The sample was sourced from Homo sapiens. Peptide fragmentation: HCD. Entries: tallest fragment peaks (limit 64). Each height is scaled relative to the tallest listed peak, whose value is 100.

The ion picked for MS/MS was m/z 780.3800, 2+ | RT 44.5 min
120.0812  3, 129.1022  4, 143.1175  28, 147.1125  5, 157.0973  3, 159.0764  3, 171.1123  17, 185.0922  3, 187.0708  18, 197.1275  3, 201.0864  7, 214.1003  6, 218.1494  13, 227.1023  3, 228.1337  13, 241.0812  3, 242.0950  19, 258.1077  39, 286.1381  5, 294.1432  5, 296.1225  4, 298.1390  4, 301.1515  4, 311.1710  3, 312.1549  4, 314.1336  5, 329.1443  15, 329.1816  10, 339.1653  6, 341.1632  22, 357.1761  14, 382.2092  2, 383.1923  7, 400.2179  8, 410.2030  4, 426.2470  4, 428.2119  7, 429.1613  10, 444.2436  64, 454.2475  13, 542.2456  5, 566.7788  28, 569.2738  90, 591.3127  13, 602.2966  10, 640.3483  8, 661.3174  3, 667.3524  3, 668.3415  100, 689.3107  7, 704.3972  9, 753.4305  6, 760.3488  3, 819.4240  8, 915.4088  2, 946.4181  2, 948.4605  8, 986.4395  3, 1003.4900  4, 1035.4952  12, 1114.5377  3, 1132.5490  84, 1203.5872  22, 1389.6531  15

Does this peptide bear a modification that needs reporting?
No.

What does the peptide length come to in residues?
The peptide is 15 residues long.

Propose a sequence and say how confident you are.
AVGEAPSEDLFPEAK - firm

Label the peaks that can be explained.
147.1125 is y1; 218.1494 is y2; 444.2436 is y4; 591.3127 is y5; 704.3972 is y6; 819.4240 is y7; 948.4605 is y8; 1035.4952 is y9; 1132.5490 is y10; 566.7788 is y10 2+; 1203.5872 is y11; 602.2966 is y11 2+; 1389.6531 is y13; 171.1123 is b2; 228.1337 is b3; 357.1761 is b4; 428.2119 is b5; 129.1022 is y1-H2O; 329.1816 is y3-H2O; 1114.5377 is y10-H2O; 339.1653 is b4-H2O; 410.2030 is b5-H2O; 143.1175 is a2; 400.2179 is a5; 157.0973 is int. VG; 159.0764 is int. GE-CO; 185.0922 is int. PS; 187.0708 is int. GE; 201.0864 is int. EA; 227.1023 is int. PE; 258.1077 is int. GEA; 286.1381 is int. VGE; 296.1225 is int. PSE-H2O; 298.1390 is int. EAP; 314.1336 is int. PSE; 429.1613 is int. PSED; 542.2456 is int. PSEDL; 689.3107 is int. PSEDLF; 120.0812 is immonium F